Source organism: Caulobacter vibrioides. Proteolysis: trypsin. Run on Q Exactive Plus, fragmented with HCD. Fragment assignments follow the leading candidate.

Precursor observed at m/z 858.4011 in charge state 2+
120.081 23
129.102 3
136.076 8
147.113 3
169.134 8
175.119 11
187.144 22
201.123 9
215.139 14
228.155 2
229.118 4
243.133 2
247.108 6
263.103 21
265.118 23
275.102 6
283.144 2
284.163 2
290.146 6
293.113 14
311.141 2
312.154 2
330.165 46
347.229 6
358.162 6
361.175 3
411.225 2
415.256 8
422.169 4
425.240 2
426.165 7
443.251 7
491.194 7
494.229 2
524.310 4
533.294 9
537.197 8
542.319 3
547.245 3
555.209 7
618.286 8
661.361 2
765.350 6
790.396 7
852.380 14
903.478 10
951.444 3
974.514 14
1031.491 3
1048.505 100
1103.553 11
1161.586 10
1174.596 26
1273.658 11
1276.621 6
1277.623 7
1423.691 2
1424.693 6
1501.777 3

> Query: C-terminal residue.
That is arginine (R).

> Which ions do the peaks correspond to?
175.119 y1 +R; 290.146 y2 +D; 547.245 y5 +AGE; 618.286 y6 +A; 852.380 y8 +SF; 1048.505 y10 +PV; 1161.586 y11 +L; 1276.621 y12 +D; 1423.691 y13 +F; 293.113 b2 +EY; 555.209 b4 +FD; 765.350 b6 +LP; 951.444 b8 +VS; 1031.491 y10-NH3; 275.102 b2-H2O; 422.169 b3-H2O; 537.197 b4-H2O; 265.118 a2; 201.123 internal DL-CO; 229.118 internal DL; 263.103 internal FD; 283.144 internal YF-CO; 284.163 internal PVS; 311.141 internal YF; 425.240 internal DLPV; 426.165 internal YFD; 120.081 immonium F; 136.076 immonium Y; 1277.623 y12 isotope

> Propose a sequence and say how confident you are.
  EYFDLPVSFAAGEDR: 99%
Probably mixed in: TLDLVAEALEQGETVK, charge 2, m/z 858.46; its peaks: 147.113 y1; 215.139 b2; 330.165 b3; 347.229 y3; 443.251 b4; 533.294 y5; 542.319 b5; 790.396 y7; 903.478 y8; 974.514 y9; 1103.553 y10; 1174.596 y11; 1273.658 y12; 1501.777 y14